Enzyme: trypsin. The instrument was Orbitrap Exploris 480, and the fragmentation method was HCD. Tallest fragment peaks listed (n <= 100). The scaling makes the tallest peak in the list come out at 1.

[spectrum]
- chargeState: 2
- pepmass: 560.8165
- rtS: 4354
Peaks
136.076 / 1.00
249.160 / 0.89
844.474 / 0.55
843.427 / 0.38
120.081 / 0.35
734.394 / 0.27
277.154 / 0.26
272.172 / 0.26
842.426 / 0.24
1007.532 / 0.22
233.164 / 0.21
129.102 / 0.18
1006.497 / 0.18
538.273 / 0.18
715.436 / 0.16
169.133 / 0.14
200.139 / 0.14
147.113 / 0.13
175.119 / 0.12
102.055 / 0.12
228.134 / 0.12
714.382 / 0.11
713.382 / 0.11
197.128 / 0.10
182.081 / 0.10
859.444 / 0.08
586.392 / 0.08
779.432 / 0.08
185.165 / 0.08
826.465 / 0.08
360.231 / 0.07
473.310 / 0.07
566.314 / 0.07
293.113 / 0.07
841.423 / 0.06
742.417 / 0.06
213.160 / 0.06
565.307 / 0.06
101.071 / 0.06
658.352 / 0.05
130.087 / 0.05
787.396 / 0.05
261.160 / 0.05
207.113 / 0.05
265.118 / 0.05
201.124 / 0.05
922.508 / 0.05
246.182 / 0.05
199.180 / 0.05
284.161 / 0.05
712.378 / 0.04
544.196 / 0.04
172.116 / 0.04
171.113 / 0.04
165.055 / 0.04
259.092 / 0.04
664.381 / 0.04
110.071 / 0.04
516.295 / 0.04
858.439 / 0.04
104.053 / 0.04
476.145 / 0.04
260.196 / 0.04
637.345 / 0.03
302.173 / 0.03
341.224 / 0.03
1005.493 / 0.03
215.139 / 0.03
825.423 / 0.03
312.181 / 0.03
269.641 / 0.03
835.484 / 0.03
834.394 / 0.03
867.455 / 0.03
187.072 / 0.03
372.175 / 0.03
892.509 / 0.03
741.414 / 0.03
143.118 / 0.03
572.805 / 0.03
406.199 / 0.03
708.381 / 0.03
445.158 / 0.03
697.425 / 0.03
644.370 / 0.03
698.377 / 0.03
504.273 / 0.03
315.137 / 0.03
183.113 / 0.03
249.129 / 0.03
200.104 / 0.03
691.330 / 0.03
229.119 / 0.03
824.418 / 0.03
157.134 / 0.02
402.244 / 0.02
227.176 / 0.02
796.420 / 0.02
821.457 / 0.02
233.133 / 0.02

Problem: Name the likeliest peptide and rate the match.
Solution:
#1 LYEELLNVK: almost certain, 99%

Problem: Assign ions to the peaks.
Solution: 136.08 = Y immonium | 249.16 = a2 | 844.47 = y7 | 277.15 = b2 | 1007.53 = y8 | 129.10 = y1-H2O | 715.44 = y6 | 147.11 = y1 | 102.06 = E immonium | 586.39 = y5 | 826.47 = y7-H2O | 360.23 = y3 | 473.31 = y4 | 130.09 = y1-NH3 | 246.18 = y2 | 858.44 = b7-NH3 | 372.18 = int EEL | 406.20 = b3 | 697.43 = y6-H2O | 504.27 = y8^2

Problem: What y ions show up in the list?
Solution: y1, y2, y3, y4, y5, y6, y7 and y8.